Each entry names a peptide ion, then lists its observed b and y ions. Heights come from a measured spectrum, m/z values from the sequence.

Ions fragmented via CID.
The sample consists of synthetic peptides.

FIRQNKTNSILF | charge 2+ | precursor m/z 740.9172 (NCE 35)
261.16 42 [b2]
279.17 72 [y2]
392.25 11 [y3]
394.23 35 [b6++]
417.26 169 [b3]
444.76 30 [b7++]
479.29 43 [y4]
501.78 75 [b8++]
545.29 140 [b9++]
545.32 140 [b4]
593.33 639 [y5]
601.84 567 [b10++]
610.84 60 [y10++]
658.38 999 [b11++]
659.36 217 [b5]
667.38 237 [y11++]
694.38 45 [y6]
787.46 263 [b6]
822.47 35 [y7]
888.51 90 [b7]
936.51 19 [y8]
1002.55 102 [b8]
1064.57 17 [y9]
1089.58 53 [b9]
1202.66 101 [b10]
1220.67 19 [y10]
1315.75 6 [b11]
1333.76 5 [y11]

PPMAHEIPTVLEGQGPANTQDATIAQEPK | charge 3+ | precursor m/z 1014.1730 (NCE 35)
326.15 42 [b3]
332.15 20 [b6++]
343.20 8 [y6++]
373.21 177 [y3]
397.19 41 [b4]
429.24 35 [y8++]
437.22 34 [b8++]
486.75 118 [y9++]
501.27 197 [y4]
534.25 93 [b5]
537.28 100 [b10++]
550.78 82 [y10++]
572.30 810 [y5]
593.82 152 [b11++]
601.31 36 [y11++]
658.33 214 [y12++]
658.34 214 [b12++]
663.29 192 [b6]
685.39 299 [y6]
686.85 196 [b13++]
742.37 879 [y14++]
750.88 177 [b14++]
770.88 999 [y15++]
776.38 892 [b7]
779.39 472 [b15++]
786.44 430 [y7]
827.92 193 [b16++]
834.91 335 [y16++]
857.47 423 [y8]
863.42 936 [y17++]
863.44 936 [b17++]
873.43 91 [b8]
920.46 488 [b18++]
927.95 138 [y18++]
970.98 631 [b19++]
972.50 490 [y9]
974.48 311 [b9]
984.49 432 [y19++]
1073.54 349 [b10]
1084.55 114 [y21++]
1092.52 342 [b21++]
1100.56 480 [y10]
1133.07 364 [y22++]
1178.57 377 [b23++]
1186.63 397 [b11]
1189.61 92 [y23++]
1201.61 648 [y11]
1235.11 712 [b24++]
1270.63 220 [b25++]
1315.65 892 [y12]
1315.67 892 [b12]
1334.66 550 [b26++]
1372.69 226 [b13]
1386.69 111 [y13]
1399.18 370 [b27++]
1423.70 48 [y27++]
1447.70 52 [b28++]
1483.74 385 [y14]
1500.75 602 [b14]
1540.76 340 [y15]
1557.77 383 [b15]
1654.83 87 [b16]
1668.82 25 [y16]
1725.84 79 [y17]
1725.86 79 [b17]
1839.91 8 [b18]
1854.88 22 [y18]
1967.97 15 [y19]

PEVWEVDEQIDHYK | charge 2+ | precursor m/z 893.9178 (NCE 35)
310.18 118 [y2]
326.17 341 [b3]
447.24 282 [y3]
512.25 165 [b4]
524.24 23 [y8++]
562.26 300 [y4]
573.77 12 [y9++]
638.30 25 [y10++]
641.29 430 [b5]
675.35 186 [y5]
731.34 207 [y11++]
739.33 182 [b12++]
740.36 390 [b6]
780.87 907 [y12++]
803.40 235 [y6]
820.86 172 [b13++]
845.39 172 [y13++]
855.39 551 [b7]
932.45 690 [y7]
984.43 120 [b8]
1047.47 999 [y8]
1112.49 182 [b9]
1146.54 893 [y9]
1225.57 194 [b10]
1275.59 678 [y10]
1340.60 284 [b11]
1461.66 582 [y11]
1477.66 203 [b12]
1560.73 118 [y12]
1640.72 49 [b13]
1689.78 7 [y13]

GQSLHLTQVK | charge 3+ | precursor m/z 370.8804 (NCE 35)
147.11 37 [y1]
186.09 999 [b2]
238.15 44 [y4++]
246.18 23 [y2]
262.13 28 [b5++]
273.12 91 [b3]
294.69 170 [y5++]
363.22 353 [y6++]
369.20 2 [b7++]
374.24 17 [y3]
386.20 5 [b4]
419.76 861 [y7++]
433.23 9 [b8++]
475.29 173 [y4]
482.76 28 [b9++]
523.26 30 [b5]
527.31 16 [y9++]
588.37 155 [y5]
725.43 23 [y6]
865.45 1 [b8]

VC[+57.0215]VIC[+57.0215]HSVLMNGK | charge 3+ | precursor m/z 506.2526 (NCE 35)
147.11 2 [y1]
204.13 6 [y2]
225.11 1 [y4++]
260.11 127 [b2]
318.18 14 [y3]
331.19 4 [y6++]
359.17 61 [b3]
385.18 28 [b6++]
443.23 36 [y8++]
449.22 27 [y4]
472.26 26 [b4]
478.23 193 [b8++]
523.25 79 [y9++]
534.77 7 [b9++]
562.30 57 [y5]
579.79 278 [y10++]
600.29 17 [b10++]
629.33 999 [y11++]
632.29 10 [b5]
661.37 16 [y6]
685.82 13 [b12++]
709.34 504 [y12++]
748.40 31 [y7]
769.35 4 [b6]
856.38 2 [b7]
885.46 17 [y8]
955.45 5 [b8]
1045.49 7 [y9]
1068.53 1 [b9]
1199.57 1 [b10]

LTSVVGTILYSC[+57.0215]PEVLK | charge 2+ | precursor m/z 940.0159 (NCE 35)
359.27 32 [y3]
401.24 22 [b4]
488.31 13 [y4]
500.31 47 [b5]
557.33 35 [b6]
585.36 255 [y5]
611.33 9 [y10++]
658.38 37 [b7]
661.85 8 [y11++]
690.37 6 [y12++]
739.90 43 [y13++]
745.39 590 [y6]
771.46 122 [b8]
789.43 15 [y14++]
832.42 645 [y7]
883.47 21 [y16++]
884.55 109 [b9]
995.49 839 [y8]
1047.61 110 [b10]
1108.57 999 [y9]
1134.64 112 [b11]
1221.65 205 [y10]
1294.67 60 [b12]
1322.70 156 [y11]
1379.72 360 [y12]
1391.72 4 [b13]
1478.79 111 [y13]
1520.77 15 [b14]
1577.86 4 [y14]
1619.83 73 [b15]
1664.89 2 [y15]
1732.92 30 [b16]

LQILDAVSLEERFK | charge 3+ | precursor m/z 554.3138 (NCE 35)
242.15 102 [b2]
290.17 2 [y4++]
294.18 1 [y2]
355.23 21 [b3]
450.28 3 [y3]
454.75 4 [y7++]
468.32 4 [b4]
539.80 13 [y9++]
579.32 2 [y4]
583.34 1 [b5]
597.31 36 [y10++]
654.38 230 [b6]
684.38 2 [b12++]
708.37 3 [y5]
710.40 999 [y12++]
753.45 1 [b7]
757.91 1 [b13++]
774.43 79 [y13++]
821.45 1 [y6]
840.48 1 [b8]
908.48 2 [y7]
953.57 1 [b9]
1082.61 1 [b10]
1193.62 1 [y10]
1211.65 1 [b11]

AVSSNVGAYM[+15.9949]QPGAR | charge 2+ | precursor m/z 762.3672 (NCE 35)
246.16 3 [y2]
258.14 5 [b3]
303.18 8 [y3]
345.18 11 [b4]
400.23 315 [y4]
419.70 1 [y7++]
455.22 2 [y8++]
459.22 56 [b5]
483.73 5 [y9++]
528.29 138 [y5]
533.26 20 [y10++]
558.29 200 [b6]
590.28 17 [y11++]
615.31 26 [b7]
633.80 40 [y12++]
675.32 196 [y6]
677.31 188 [y13++]
686.35 60 [b8]
726.85 9 [y14++]
838.39 345 [y7]
849.41 47 [b9]
909.42 146 [y8]
966.45 999 [y9]
996.45 57 [b10]
1065.51 141 [y10]
1124.50 163 [b11]
1179.56 43 [y11]
1221.56 5 [b12]
1266.59 10 [y12]
1278.58 4 [b13]
1349.62 23 [b14]
1353.62 15 [y13]

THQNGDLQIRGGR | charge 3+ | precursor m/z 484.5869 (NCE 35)
145.08 1 [y3++]
175.12 8 [y1]
184.09 1 [b3++]
223.14 5 [y4++]
232.14 1 [y2]
239.11 260 [b2]
241.11 4 [b4++]
269.62 1 [b5++]
279.68 2 [y5++]
289.16 11 [y3]
327.14 1 [b6++]
343.71 7 [y6++]
367.17 52 [b3]
383.68 3 [b7++]
400.25 388 [y7++]
445.26 22 [y4]
447.71 12 [b8++]
457.76 38 [y8++]
481.22 1 [b4]
486.27 3 [y9++]
504.25 4 [b9++]
538.24 2 [b5]
543.29 189 [y10++]
558.35 10 [y5]
582.30 9 [b10++]
607.32 999 [y11++]
639.32 9 [b12++]
653.26 99 [b6]
675.85 4 [y12++]
686.41 2 [y6]
766.35 3 [b7]
799.49 7 [y7]
894.41 2 [b8]
914.52 1 [y8]
1007.49 1 [b9]
1085.58 1 [y10]

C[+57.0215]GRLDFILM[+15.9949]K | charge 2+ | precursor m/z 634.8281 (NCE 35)
218.06 85 [b2]
294.15 248 [y2]
301.64 118 [b5++]
334.20 214 [y5++]
374.16 594 [b3]
375.17 374 [b6++]
407.23 542 [y3]
431.72 183 [b7++]
448.25 268 [y7++]
487.24 410 [b4]
488.26 840 [b8++]
520.32 435 [y4]
526.30 332 [y8++]
561.78 984 [b9++]
667.38 537 [y5]
749.34 323 [b6]
782.41 136 [y6]
862.42 893 [b7]
895.50 134 [y7]
975.51 822 [b8]
1051.60 93 [y8]
1122.54 999 [b9]